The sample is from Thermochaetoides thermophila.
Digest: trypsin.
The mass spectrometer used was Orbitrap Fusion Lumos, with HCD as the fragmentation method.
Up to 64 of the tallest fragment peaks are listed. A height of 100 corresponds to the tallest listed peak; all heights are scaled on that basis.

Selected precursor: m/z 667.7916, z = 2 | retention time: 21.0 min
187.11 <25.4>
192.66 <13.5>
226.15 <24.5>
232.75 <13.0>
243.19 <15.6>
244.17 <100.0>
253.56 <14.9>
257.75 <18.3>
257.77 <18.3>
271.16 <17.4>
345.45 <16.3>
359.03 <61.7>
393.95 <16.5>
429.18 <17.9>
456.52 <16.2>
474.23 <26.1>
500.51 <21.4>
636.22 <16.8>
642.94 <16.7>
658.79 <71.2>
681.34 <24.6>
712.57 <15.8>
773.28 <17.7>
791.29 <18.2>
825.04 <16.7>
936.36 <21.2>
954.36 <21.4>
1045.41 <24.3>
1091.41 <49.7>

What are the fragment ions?
y2 244.17, y5 681.34, y7++ 474.23, b6 791.29, b7 954.36, b8 1091.41, y2-H2O 226.15, b5-H2O 636.22, b6-H2O 773.28, precursor-H2O++ 658.79

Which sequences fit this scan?
EEEHEHYHPK
Conf.: very strong, 99%

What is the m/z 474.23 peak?
The peak at m/z 474.23 is assigned to y7++, which represents the last 7 residues (HEHYHPK), charge 2+.

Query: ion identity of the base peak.
The peak at m/z 244.17 belongs to y2, i.e. the last 2 residues (PK), charge 1+.

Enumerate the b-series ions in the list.
b6, b7 and b8.